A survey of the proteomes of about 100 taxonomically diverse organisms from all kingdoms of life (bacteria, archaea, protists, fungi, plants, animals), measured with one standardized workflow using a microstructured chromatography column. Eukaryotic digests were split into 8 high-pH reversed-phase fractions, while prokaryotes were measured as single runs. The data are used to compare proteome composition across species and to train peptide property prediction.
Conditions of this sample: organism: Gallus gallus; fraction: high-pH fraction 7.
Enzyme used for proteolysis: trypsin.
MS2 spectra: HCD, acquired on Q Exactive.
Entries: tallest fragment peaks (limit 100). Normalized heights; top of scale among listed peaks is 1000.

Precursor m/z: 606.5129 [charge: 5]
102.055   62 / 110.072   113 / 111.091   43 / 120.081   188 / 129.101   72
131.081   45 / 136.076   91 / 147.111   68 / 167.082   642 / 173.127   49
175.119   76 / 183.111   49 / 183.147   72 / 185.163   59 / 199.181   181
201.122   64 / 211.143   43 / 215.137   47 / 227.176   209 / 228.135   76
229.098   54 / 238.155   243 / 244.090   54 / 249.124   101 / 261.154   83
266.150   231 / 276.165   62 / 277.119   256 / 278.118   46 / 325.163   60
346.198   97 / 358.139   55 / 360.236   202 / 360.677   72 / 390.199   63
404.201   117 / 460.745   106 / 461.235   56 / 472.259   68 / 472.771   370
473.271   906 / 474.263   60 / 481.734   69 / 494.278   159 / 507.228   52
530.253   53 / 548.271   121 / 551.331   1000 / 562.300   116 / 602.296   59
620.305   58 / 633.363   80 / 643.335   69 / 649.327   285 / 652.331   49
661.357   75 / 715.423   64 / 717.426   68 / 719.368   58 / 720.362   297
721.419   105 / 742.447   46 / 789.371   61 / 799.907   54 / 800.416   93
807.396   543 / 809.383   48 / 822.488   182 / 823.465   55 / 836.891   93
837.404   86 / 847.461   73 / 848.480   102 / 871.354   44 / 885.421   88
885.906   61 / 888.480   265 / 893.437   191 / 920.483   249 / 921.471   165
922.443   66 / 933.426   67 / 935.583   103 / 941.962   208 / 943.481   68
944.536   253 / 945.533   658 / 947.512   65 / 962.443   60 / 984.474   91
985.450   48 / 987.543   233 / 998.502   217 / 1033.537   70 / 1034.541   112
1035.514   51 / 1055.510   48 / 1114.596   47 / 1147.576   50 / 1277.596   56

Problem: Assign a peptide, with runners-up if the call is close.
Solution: {"LPGHAGSVNELAFHPEEPIILSASSDK[+57.0215]R": "90%"}

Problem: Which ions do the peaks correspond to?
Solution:
102.055	E immonium
110.072	H immonium
120.081	F immonium
175.119	y1
183.147	a2
211.143	b2
325.163	y5^2+
360.236	y2
404.201	y7^2+
460.745	y8^2+
481.734	b10^2+
507.228	int(PGHAGS)
562.300	y4
602.296	b7-H2O
620.305	b7
649.327	y5
720.362	y6
789.371	y7-H2O
799.907	y14^2+
800.416	y14^2+ 13C
807.396	y7
893.437	b17^2+
920.483	y8
933.426	b18-NH3^2+
941.962	b18^2+
998.502	b19^2+

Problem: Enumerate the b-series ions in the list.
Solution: b2, b7, b10, b17, b18 and b19.

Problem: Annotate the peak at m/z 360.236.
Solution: For m/z 360.236, the assignment is y2: the last 2 residues (KR), charge 1+.